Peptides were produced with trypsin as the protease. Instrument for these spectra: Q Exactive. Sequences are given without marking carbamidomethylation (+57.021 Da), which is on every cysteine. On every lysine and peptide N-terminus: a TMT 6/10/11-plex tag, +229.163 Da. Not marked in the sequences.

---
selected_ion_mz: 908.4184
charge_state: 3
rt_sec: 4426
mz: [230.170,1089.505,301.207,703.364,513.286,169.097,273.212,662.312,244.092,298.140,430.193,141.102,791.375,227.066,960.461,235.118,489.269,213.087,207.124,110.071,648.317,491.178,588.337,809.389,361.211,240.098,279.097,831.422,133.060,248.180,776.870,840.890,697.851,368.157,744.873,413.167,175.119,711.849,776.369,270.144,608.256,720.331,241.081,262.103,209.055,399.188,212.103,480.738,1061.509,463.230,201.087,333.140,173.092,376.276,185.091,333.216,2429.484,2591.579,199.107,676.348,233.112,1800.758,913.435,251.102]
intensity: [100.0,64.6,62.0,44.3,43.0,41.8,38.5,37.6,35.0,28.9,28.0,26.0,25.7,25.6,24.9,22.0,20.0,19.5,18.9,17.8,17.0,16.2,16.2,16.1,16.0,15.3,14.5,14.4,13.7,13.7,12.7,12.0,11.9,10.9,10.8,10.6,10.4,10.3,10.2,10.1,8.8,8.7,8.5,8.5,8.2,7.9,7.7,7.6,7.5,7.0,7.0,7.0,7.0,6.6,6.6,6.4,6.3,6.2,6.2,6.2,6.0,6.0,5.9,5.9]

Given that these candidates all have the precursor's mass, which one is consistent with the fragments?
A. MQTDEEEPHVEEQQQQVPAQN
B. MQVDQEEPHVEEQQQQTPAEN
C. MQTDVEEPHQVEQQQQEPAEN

Candidate B. The number of matched b and y ions is 3 for A, 15 for B and 6 for C.

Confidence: 0.99
Assigned peaks:
110.071  H immonium
133.060  y1
230.170  cleaved tag
244.092  y2-H2O
262.103  y2
270.144  internal TPA
298.140  internal PAE
333.140  y3
333.216  a1
361.211  b1
399.188  internal TPAE
413.167  y4-NH3
430.193  y4
463.230  internal EPHV
489.269  b2
588.337  b3
662.312  b9++
703.364  b4
711.849  b10++
720.331  internal PHVEEQ
776.369  b11++
776.870  b11++ M+1
831.422  b5
840.890  b12++
960.461  b6
1061.509  a7
1089.505  b7